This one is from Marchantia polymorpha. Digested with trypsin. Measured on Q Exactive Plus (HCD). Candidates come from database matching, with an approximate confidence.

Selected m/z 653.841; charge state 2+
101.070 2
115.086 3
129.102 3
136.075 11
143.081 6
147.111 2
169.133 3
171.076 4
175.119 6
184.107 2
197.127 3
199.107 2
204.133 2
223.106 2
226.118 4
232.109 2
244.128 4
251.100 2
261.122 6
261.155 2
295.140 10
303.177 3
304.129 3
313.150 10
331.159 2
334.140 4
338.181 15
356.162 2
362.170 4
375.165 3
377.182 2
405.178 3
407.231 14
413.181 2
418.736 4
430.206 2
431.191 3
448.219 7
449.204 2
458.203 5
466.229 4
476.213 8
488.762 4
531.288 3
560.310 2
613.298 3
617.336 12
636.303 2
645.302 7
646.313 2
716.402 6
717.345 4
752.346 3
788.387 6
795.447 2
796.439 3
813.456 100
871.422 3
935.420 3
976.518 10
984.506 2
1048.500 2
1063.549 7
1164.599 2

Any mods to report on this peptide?
No modification to report.

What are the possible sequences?
AATSYPVGGSLQR (99%)

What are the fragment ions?
813.456	y8
407.231	y8²⁺
617.336	y6
136.075	imm. Y
313.150	b4-H2O
976.518	y9
476.213	b5-H2O
1063.549	y10
143.081	b2
175.119	y1
716.402	y7
261.122	int. YP
244.128	b3
488.762	y9²⁺
226.118	b3-H2O
169.133	int. PV-CO
115.086	a2
303.177	y2
197.127	int. PV
560.310	y5
795.447	y8-H2O
223.106	int. SY-CO
331.159	b4
101.070	imm. Q
449.204	int. TSYP
1164.599	y11
251.100	int. SY